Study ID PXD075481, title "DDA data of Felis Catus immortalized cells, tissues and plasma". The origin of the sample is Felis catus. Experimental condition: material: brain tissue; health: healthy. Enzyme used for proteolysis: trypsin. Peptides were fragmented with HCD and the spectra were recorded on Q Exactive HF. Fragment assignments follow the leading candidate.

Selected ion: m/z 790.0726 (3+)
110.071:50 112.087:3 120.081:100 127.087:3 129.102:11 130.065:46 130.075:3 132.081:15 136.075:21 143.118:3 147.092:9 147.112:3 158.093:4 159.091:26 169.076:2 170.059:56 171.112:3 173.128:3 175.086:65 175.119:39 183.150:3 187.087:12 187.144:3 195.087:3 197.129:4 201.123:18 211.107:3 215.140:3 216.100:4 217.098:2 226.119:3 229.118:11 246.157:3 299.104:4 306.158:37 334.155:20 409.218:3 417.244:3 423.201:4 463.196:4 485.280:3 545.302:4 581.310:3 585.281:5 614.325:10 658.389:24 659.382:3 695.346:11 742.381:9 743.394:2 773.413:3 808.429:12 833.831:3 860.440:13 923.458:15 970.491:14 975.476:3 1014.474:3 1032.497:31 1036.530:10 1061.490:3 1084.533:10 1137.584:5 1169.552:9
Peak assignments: 175.119 -> y1, 246.157 -> y2, 409.218 -> y3, 581.310 -> y5, 695.346 -> y6, 808.429 -> y7, 923.458 -> y8, 1036.530 -> y9, 1137.584 -> y10, 485.280 -> b4, 614.325 -> b5, 742.381 -> b6, 970.491 -> b8, 1084.533 -> b9, 158.093 -> y1-NH3, 127.087 -> b2-NH3++, 112.087 -> immonium R-NH3, 120.081 -> immonium F, 136.075 -> immonium Y
Possible peptides:
1. RLSQEQIDNFTLDINTAYAR, probability 0.99
Modifications: none
Monoisotopic mass: 2367.1819 Da
Intensity explained: 34%
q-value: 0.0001
Observed mass: 2367.196 Da
Order taken from the database: R1-Q4, I7-D8, T16-A17